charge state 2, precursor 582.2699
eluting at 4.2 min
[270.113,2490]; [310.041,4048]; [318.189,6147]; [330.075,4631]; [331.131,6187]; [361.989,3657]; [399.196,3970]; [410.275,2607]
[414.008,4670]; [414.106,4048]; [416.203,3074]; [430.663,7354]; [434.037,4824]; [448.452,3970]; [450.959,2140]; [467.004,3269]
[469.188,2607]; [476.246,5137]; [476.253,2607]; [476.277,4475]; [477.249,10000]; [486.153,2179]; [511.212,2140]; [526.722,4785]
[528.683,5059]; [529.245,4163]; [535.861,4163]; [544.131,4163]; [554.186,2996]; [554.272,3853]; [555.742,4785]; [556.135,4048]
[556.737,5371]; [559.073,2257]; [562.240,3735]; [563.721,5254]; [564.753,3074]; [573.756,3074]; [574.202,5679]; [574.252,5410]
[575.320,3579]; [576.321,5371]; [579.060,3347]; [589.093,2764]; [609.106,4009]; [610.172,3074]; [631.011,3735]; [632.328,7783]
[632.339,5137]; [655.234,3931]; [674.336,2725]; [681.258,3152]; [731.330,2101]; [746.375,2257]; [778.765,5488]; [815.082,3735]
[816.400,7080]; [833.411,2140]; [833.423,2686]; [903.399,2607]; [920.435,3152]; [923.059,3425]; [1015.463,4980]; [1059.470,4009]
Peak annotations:
476.246,y5
575.320,y6
632.339,y7
746.375,y8
833.411,y9
920.435,y10
331.131,b3
816.400,y9-NH3
903.399,y10-NH3
573.756,parent-NH3²⁺
Ranked matches:
#1 NESSNGVSANGK (99%)
PTMs: none | Molecular formula: C44H74N16O21 | Mass error: +3.3 ppm | Organism: Mus musculus | Order not fixed by the main ion series: N1-E2, S8-K12

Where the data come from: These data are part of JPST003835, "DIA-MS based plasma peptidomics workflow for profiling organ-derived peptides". Sample: Mus musculus. Keep in mind that nobody digested this sample with a protease before measuring it. Acquired on timsTOF HT.